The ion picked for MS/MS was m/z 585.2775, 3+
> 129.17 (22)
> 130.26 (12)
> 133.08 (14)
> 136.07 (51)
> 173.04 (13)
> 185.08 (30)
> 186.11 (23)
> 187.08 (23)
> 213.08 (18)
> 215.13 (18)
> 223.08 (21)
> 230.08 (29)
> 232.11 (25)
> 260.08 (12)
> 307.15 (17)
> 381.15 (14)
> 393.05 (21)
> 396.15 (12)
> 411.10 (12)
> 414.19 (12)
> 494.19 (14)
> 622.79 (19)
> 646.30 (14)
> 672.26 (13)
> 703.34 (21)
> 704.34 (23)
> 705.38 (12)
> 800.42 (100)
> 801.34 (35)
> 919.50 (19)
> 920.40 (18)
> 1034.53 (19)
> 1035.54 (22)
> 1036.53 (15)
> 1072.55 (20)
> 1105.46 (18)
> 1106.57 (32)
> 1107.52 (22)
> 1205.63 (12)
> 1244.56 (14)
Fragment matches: 307.15 is y2; 646.30 is y5; 703.34 is y6; 800.42 is y7; 1072.55 is y10; 1244.56 is y12; 622.79 is y12^2; 672.26 is y13^2; 411.10 is b3; 1205.63 is b12; 129.17 is y1-18; 393.05 is b3-18; 223.08 is a2; 136.07 is Imm-Y; 801.34 is y7 M+1
Peptide: YSC[Carbamidomethyl]VTASGKPGPEIC[Carbamidomethyl]K
Certainty: firm
Modified residues: carbamidomethylation on C3 and carbamidomethylation on C15
Formula: C74H120N20O25S2
Calculated monoisotopic mass: 1752.8175 Da
Precursor mass error: -3.9 ppm
Share of listed intensity explained: 46%
Protein's organism: Trichodesmium erythraeum
Order not fixed by the main ion series: Y1-C3, T5-A6, S7-K9, E13-I14, C15-K16

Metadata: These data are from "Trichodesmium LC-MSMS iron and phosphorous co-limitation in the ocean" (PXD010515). In terms of species, the sample is from Trichodesmium erythraeum IMS101. Recorded for this sample: strain: IMS101. Enzymatic digestion was performed using trypsin. Spectrometer: Orbitrap Fusion. Fragment m/z values are accurate only to about 0.5.